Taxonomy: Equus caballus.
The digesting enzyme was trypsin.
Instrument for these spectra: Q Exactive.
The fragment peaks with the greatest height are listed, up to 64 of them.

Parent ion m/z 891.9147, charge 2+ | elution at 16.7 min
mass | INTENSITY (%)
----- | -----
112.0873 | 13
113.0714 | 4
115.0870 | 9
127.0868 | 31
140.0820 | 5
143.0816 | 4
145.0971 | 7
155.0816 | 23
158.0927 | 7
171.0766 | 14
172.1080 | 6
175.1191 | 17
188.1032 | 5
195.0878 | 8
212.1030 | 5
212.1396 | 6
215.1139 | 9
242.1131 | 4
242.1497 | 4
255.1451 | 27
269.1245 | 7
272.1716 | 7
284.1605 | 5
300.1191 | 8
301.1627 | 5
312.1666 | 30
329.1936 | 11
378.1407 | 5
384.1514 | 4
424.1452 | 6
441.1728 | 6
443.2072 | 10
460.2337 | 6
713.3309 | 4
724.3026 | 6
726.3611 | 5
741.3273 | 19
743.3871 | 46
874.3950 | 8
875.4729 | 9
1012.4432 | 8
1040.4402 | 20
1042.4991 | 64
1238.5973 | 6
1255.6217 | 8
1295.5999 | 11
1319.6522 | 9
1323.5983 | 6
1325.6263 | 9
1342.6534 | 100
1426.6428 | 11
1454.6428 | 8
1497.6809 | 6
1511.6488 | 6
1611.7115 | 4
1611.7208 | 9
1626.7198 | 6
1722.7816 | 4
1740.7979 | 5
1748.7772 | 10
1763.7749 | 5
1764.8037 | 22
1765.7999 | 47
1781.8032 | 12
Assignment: GPNGDSGRP[+15.9949]GEP[+15.9949]GLMGPR
Est. probability: 70%
Other contenders: another sequence or form [30%]
Annotated peaks:
y(1)	175.1191
y(2)	272.1716
y(3)	329.1936
y(4)	460.2337
y(7)	743.3871
y(10)	1042.4991
y(12)	1255.6217
y(13)	1342.6534
b(2)	155.0816
b(3)	269.1245
b(5)	441.1728
b(8)	741.3273
b(11)	1040.4402
b(14)	1323.5983
b(15)	1454.6428
b(16)	1511.6488
y(1)-NH3	158.0927
y(2)-NH3	255.1451
y(3)-NH3	312.1666
y(4)-NH3	443.2072
y(7)-NH3	726.3611
y(12)-NH3	1238.5973
y(13)-NH3	1325.6263
y(15)-NH3	1497.6809
y(16)-NH3	1611.7208
b(5)-NH3	424.1452
b(8)-NH3	724.3026
a(2)	127.0868
a(8)	713.3309
a(11)	1012.4432
a(14)	1295.5999
a(15)	1426.6428
internal P[+15.9949]G-CO	143.0816
internal P[+15.9949]G	171.0766
internal PN	212.1030
internal P[+15.9949]GL	284.1605
internal P[+15.9949]GE	300.1191
internal SGR	301.1627
internal PNGD	384.1514
R-NH3 immonium	112.0873